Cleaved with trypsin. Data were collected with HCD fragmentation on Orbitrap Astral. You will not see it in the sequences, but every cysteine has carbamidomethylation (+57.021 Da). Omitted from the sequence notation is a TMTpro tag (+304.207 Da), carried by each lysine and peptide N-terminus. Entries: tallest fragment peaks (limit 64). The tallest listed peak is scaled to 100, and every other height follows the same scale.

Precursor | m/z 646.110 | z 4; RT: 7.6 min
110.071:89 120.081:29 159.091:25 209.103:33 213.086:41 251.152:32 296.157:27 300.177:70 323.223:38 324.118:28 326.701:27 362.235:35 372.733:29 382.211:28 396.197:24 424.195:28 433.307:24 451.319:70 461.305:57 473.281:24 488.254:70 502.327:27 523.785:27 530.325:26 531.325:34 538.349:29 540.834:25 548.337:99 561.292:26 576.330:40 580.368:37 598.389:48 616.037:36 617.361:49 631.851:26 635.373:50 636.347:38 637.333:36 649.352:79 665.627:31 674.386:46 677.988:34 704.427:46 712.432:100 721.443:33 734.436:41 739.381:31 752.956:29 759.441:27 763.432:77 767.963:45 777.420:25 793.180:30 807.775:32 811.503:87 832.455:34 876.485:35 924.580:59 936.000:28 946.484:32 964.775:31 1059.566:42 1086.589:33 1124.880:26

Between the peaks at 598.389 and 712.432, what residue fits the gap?
The residue matching the gap of 114.043 is asparagine (N), residue mass 114.043.

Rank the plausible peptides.
GVSSQETAGIGASAHLVNFK (99%)

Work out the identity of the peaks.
{"451.319": "y1", "598.389": "y2", "712.432": "y3", "811.503": "y4", "924.580": "y5", "531.325": "y6²⁺", "674.386": "y10²⁺", "759.441": "y12²⁺", "362.235": "b1", "461.305": "b2", "548.337": "b3", "635.373": "b4", "763.432": "b5", "530.325": "b3-H2O", "617.361": "b4-H2O", "433.307": "a2", "110.071": "immonium H", "120.081": "immonium F"}

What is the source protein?
Nicotinamide phosphoribosyltransferase (NAMPT, P43490), residues 197 to 216.

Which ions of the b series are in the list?
b1, b2, b3, b4 and b5.